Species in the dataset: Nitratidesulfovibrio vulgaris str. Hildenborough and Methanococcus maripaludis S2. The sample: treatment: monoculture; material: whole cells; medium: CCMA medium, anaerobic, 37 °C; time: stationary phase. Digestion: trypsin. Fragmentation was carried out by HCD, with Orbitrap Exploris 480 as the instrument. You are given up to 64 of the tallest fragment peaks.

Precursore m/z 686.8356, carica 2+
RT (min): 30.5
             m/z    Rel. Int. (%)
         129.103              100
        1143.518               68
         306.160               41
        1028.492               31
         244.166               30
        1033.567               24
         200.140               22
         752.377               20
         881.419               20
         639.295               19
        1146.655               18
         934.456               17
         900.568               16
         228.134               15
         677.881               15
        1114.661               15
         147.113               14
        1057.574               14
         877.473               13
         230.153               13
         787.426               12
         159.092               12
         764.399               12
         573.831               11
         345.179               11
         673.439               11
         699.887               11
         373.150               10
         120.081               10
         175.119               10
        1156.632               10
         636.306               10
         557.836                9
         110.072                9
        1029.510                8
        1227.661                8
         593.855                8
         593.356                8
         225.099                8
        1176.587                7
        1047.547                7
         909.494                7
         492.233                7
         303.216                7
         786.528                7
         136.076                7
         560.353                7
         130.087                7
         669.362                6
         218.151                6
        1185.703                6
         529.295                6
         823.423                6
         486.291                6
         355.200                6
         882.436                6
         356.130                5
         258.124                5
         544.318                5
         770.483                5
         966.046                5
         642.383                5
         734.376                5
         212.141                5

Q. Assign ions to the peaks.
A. y1 +R = 175.119 | y2 +M = 306.160 | y4 +AD = 492.233 | y5 +F = 639.295 | y6 +I = 752.377 | y7 +E = 881.419 | y8 +F = 1028.492 | y9 +D = 1143.518 | y10^2 +K = 636.306 | b2 +TK = 230.153 | b3 +D = 345.179 | b6 +FEI = 734.376 | b2-H2O = 212.141 | b8-H2O = 934.456 | imm F = 120.081

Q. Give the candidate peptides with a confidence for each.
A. {"TKDFEIFADMR": "near certain"}
Likely interfering peptide: KLLETGKIEIGEFDIEPK, 3+, precursor 687.05. Ions: y1 = 147.113 | y2 = 244.166 | y4 = 486.291 | b6 = 642.383 | b7 = 770.483 | y9 = 1047.547 | y10 = 1176.587